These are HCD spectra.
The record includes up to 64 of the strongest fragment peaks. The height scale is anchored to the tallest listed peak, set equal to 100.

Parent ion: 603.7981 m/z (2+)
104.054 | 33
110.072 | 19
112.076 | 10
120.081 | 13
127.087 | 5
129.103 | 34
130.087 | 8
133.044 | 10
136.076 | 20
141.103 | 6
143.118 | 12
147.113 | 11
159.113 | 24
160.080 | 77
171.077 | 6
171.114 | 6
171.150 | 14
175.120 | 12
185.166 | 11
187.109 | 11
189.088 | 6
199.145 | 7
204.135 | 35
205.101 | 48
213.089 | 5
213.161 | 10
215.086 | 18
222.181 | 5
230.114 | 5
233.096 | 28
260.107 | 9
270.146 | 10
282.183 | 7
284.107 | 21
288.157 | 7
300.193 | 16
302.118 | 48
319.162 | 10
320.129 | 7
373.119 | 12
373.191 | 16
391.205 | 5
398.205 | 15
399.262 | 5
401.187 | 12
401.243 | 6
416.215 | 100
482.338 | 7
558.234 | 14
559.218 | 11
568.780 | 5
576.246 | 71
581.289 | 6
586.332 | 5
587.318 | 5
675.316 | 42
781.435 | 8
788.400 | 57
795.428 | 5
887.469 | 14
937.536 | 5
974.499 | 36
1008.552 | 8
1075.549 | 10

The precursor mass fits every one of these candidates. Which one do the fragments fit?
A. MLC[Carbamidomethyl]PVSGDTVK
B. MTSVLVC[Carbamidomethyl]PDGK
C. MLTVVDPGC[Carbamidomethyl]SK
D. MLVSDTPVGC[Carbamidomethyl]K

MTSVLVC[Carbamidomethyl]PDGK, choice B. Match counts for b and y ions: 2 for A, 12 for B, 2 for C and 2 for D.

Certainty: high
Assignments: {"416.22": "y_4", "576.25": "y_5", "788.40": "y_7", "302.12": "b_3-H2O", "205.10": "a_2", "675.32": "y_6", "974.50": "y_9", "204.14": "y_2", "129.10": "y_1-H2O", "104.05": "imm. M", "233.10": "b_2", "215.09": "b_2-H2O", "300.19": "int(SVL)", "373.19": "int(LVC[Carbamidomethyl])", "398.21": "y_4-H2O", "887.47": "y_8", "558.23": "y_5-H2O", "373.12": "int(C[Carbamidomethyl]PD)", "401.19": "b_4-H2O", "187.11": "y_2-NH3", "185.17": "int(VL-CO)", "559.22": "y_5-NH3", "147.11": "y_1", "133.04": "imm. C(cam)", "270.15": "int(TSV-H2O)", "319.16": "y_3", "213.16": "int(VL)", "1075.55": "y_10", "260.11": "int(VC[Carbamidomethyl])", "130.09": "y_1-NH3", "288.16": "int(TSV)", "320.13": "b_3", "282.18": "int(SVL-H2O)", "171.08": "int(TS-H2O)", "189.09": "int(TS)", "401.24": "int(TSVL)", "213.09": "int(PD)", "399.26": "int(SVLV)"}